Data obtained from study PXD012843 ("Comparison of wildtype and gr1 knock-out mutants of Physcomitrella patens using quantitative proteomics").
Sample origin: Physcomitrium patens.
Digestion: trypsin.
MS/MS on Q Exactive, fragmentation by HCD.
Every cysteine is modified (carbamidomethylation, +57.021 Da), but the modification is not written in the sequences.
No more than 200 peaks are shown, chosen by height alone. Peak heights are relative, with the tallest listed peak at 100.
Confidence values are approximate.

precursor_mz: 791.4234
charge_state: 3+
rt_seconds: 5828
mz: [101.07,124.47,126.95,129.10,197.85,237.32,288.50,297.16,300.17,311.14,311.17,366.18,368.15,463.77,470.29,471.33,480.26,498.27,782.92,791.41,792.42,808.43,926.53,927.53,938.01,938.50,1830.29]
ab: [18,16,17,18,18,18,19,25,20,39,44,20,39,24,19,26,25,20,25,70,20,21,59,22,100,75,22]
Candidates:
1. QAQGIPAAAPAQAAEAPATDAPVKK (60%)
Labelled peaks:
* 101.07 = a1
* 129.10 = y1-H2O
* 297.16 = PAQ internal
* 311.14 = b3-NH3
* 311.17 = PAAA internal
* 368.15 = b4-NH3
* 463.77 = y9^2
* 471.33 = y4
* 480.26 = b5-H2O
* 498.27 = b5
* 782.92 = y16^2
* 808.43 = b9
* 926.53 = y9
* 927.53 = y9 13C
* 938.01 = y20^2